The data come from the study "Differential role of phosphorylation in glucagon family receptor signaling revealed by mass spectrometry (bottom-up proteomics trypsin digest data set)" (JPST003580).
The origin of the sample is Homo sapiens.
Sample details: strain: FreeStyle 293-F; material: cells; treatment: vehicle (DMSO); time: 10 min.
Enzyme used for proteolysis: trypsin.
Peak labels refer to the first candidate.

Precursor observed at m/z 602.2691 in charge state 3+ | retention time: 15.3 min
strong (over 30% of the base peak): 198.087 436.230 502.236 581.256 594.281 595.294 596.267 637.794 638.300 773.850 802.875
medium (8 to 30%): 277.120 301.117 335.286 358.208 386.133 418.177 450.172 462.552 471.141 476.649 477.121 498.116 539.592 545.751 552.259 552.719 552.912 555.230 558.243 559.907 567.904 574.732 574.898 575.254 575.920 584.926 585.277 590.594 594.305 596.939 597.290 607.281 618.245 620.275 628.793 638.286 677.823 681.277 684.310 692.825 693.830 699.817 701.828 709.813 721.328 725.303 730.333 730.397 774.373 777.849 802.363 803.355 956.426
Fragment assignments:
436.230 y4
594.305 y6
502.236 y10 2+
545.751 y11 2+
594.281 y12 2+
637.794 y13 2+
701.828 y14 2+
730.333 y15 2+
773.850 y16 2+
802.363 y17 2+
618.245 b7
585.277 y12-H2O 2+
628.793 y13-H2O 2+
692.825 y14-H2O 2+
721.328 y15-H2O 2+
596.267 p-H2O 3+
Putative peptide: [+57.0215]-GSGSGQSPSSGQHGTGFGR (leaning)